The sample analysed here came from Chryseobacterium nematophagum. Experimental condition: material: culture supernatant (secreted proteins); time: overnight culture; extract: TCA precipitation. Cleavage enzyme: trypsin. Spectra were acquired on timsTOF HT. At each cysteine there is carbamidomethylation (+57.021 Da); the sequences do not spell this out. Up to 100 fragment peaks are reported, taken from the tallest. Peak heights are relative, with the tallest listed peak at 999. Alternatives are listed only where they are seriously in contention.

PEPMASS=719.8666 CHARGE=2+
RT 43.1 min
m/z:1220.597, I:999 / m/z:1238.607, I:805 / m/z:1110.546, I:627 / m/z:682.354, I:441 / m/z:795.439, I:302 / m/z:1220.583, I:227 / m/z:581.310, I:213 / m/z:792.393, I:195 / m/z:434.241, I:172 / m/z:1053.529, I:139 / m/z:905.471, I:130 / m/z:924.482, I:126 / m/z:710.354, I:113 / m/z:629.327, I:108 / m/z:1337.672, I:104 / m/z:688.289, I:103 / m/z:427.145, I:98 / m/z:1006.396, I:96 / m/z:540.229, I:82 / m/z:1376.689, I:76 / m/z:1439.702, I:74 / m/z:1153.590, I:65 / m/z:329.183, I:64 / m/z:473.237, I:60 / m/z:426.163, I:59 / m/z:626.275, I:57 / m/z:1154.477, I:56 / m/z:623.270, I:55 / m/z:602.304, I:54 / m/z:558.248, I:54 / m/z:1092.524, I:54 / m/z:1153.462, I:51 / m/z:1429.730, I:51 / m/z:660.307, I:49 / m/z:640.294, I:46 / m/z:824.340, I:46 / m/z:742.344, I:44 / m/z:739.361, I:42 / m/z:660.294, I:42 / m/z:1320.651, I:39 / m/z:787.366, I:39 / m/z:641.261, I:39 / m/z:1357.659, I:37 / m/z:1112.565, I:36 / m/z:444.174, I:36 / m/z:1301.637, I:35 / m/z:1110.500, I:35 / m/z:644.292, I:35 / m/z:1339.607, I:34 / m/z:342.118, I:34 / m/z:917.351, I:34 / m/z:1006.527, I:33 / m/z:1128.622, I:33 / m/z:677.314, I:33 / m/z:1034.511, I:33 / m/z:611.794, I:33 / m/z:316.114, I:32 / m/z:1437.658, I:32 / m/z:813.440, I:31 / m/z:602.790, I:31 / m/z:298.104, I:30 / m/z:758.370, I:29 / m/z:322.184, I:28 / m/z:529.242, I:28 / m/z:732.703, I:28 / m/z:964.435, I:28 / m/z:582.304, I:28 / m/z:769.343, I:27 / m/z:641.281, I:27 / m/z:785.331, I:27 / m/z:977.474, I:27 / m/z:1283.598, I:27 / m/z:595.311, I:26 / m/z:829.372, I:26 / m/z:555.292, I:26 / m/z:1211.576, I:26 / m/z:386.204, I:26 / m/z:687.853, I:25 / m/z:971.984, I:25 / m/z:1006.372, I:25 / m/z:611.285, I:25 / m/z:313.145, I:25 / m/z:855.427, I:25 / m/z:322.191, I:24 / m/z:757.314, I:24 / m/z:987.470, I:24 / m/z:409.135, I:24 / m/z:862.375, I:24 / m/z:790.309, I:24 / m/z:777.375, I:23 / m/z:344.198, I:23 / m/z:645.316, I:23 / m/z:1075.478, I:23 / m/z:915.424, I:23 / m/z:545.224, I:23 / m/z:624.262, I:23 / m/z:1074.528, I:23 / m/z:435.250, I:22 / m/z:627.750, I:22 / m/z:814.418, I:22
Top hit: TVQGEELTFWTK (prob. 99%)
Elemental formula: C66H99N15O21 | Monoisotopic mass: 1437.7140 Da | Error: +3.2 ppm | Matched intensity: 55% | Cleavages seen: 9 of 11 | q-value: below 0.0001
Assigned peaks:
  298.10 internal-GEE-H2O
  316.11 internal-GEE
  329.18 b3
  386.20 b4
  434.24 y3
  444.17 internal-QGEE
  581.31 y4
  626.28 b6-H2O
  644.29 b6
  682.35 y5
  739.36 b7-H2O
  795.44 y6
  924.48 y7
  987.47 b9-H2O
  1053.53 y8
  1092.52 y9-H2O
  1110.55 y9
  1220.60 y10-H2O
  1238.61 y10
  1320.65 y11-NH3
  1337.67 y11